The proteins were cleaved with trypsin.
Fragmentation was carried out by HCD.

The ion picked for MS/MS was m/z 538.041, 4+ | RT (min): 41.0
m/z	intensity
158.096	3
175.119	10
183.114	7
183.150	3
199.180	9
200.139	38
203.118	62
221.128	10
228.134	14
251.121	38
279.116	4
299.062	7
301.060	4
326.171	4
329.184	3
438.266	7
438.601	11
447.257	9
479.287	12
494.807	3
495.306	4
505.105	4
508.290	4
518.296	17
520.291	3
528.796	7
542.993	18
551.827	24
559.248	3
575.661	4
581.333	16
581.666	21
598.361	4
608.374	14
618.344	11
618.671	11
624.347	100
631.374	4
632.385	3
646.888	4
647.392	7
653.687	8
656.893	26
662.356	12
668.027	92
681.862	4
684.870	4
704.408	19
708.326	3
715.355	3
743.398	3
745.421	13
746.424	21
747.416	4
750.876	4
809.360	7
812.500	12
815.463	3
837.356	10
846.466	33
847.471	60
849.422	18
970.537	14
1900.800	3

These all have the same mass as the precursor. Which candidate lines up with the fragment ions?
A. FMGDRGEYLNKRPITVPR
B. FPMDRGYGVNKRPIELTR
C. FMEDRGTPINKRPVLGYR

C, i.e. FMEDRGTPINKRPVLGYR.

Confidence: 99%
Fragment assignments: 175.119: y1; 200.139: int IN-CO; 228.134: int IN; 251.121: a2; 279.116: b2; 438.266: y11 3+; 438.601: y11 3+ 13C; 494.807: y8 2+; 495.306: y8 2+ 13C; 508.290: y4; 542.993: y14 3+; 551.827: y9 2+; 581.333: y15 3+; 581.666: y15 3+ 13C; 608.374: y10 2+; 624.347: y16 3+; 656.893: y11 2+; 668.027: y17 3+; 704.408: y6; 809.360: a7; 837.356: b7